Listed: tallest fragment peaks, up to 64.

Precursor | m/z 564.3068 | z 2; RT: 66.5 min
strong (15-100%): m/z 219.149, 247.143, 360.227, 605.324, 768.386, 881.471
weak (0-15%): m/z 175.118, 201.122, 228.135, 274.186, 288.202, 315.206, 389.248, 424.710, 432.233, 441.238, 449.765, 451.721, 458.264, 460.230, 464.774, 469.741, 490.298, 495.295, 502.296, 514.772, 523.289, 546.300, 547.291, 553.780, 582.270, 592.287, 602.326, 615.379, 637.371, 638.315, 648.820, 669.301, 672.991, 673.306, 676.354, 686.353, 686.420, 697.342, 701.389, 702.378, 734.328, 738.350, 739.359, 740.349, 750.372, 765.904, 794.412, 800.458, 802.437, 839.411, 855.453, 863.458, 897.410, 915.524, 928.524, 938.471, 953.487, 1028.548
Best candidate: VFLYDTTLR (0.99)
PTMs: none; Mass error: -2.8 ppm; Intensity explained: 80%; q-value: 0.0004; Neutral mass: 1126.599 Da
Fragment annotation: 175.118 (y1), 219.149 (a2), 247.143 (b2), 288.202 (y2), 360.227 (b3), 389.248 (y3), 432.233 (y7-H2O 2+), 441.238 (y7 2+), 490.298 (y4), 495.295 (a4), 514.772 (y8 2+), 523.289 (b4), 605.324 (y5), 638.315 (b5), 739.359 (b6), 750.372 (y6-H2O), 768.386 (y6), 863.458 (y7-H2O), 881.471 (y7), 953.487 (b8)

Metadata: Protease: trypsin. MS/MS on LTQ Orbitrap Velos, fragmentation by CID.